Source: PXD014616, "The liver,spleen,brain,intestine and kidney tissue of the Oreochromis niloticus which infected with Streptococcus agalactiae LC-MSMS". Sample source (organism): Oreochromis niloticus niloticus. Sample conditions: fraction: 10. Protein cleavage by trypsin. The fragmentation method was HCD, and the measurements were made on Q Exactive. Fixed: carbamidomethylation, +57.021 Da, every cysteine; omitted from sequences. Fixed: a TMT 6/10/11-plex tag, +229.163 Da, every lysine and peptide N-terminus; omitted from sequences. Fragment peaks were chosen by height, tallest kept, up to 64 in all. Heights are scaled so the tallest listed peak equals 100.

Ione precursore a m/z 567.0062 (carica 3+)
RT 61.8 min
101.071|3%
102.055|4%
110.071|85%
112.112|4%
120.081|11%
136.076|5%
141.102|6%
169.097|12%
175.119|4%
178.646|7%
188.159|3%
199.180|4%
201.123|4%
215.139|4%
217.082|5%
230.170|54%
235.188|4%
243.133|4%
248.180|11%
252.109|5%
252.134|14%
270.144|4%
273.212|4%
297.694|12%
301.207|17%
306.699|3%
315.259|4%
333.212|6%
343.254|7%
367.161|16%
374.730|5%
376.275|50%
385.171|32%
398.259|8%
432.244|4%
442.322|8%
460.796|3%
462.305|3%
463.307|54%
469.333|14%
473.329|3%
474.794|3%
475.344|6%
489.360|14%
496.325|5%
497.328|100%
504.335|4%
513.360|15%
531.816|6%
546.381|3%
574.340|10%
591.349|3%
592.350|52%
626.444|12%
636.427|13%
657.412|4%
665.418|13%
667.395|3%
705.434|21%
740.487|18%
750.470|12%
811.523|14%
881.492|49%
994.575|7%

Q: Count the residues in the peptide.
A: 12 residues in total.

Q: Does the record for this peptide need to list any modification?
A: No, none to report.

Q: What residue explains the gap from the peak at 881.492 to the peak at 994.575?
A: The spacing of 113.083 matches leucine or isoleucine (L/I), whose residue mass is 113.084.

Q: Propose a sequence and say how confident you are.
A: APVPATDLLESK
Confidence: confident, 99%

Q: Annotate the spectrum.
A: Imm-E 102.055, internal PA-CO 141.102, internal PA 169.097, internal LE-CO 215.139, internal TD 217.082, whole tag 230.170, internal LE 243.133, internal PAT-H2O 252.134, internal PAT 270.144, a1 273.212, b1 301.207, y1 376.275, internal PATD 385.171, b2 398.259, y2 463.307, a3 469.333, b3 497.328, y3-H2O 574.340, y3 592.350, b5 665.418, y4 705.434, b7 881.492, b8 994.575
Looks chimeric with: IVALNAHNFLK, charge 3, m/z 566.69; its peaks: b2 442.322, y2 489.360, b3 513.360, b4 626.444, y3 636.427, b5 740.487, y4 750.470, b6 811.523